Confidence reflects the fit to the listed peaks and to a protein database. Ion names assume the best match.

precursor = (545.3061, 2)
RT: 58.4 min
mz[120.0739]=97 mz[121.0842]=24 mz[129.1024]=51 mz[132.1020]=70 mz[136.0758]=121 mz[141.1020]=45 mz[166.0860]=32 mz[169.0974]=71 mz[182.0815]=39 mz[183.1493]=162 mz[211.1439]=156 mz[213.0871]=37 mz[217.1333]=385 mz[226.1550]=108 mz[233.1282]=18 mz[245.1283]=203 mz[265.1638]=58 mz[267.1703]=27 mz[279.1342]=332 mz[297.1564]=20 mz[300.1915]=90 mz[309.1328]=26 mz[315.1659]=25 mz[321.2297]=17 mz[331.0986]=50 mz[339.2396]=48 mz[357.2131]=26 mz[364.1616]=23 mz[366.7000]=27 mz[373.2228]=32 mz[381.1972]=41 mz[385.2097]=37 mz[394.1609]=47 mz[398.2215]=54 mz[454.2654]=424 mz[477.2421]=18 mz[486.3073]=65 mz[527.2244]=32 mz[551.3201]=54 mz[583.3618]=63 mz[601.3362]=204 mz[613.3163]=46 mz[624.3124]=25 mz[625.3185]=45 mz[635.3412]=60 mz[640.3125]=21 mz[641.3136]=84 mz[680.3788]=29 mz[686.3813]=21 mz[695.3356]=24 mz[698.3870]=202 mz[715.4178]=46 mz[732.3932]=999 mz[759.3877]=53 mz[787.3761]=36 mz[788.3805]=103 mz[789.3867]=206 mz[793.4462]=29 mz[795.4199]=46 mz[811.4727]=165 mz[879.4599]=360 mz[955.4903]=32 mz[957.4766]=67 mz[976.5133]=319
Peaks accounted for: 182.0815 = y1 +Y, 279.1342 = y2 +P, 394.1609 = y3 +D, 635.3412 = y5 +KI, 732.3932 = y6 +P, 366.7000 = y6++, 879.4599 = y7 +F, 976.5133 = y8 +P, 211.1439 = b2 +LP, 583.3618 = b5 +FPK, 811.4727 = b7 +ID, 183.1493 = a2, 213.0871 = DP internal, 217.1333 = PF-CO internal, 226.1550 = PK internal, 245.1283 = PF internal, 339.2396 = PKI internal, 357.2131 = KID internal, 373.2228 = FPK internal, 454.2654 = PKID internal, 486.3073 = FPKI internal, 551.3201 = PKIDP internal, 698.3870 = PFPKID internal, 136.0758 = Imm-Y
Peptide candidates: {"LPFPKIDPY": 0.99}
Chemical formula: C55H80N10O13
Calculated monoisotopic mass: 1088.5906 Da
Matched intensity: 68%
Bonds covered: 8 of 8
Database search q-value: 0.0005
Protein: Cytosolic phospholipase A2 (PLA2G4A, P47712)
Protein positions: 602-610
Organism: Homo sapiens
Measured neutral mass: 1088.598 Da

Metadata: This one is from Homo sapiens. Measurement was carried out with no protease digestion. Mass spectrometer used: Q Exactive.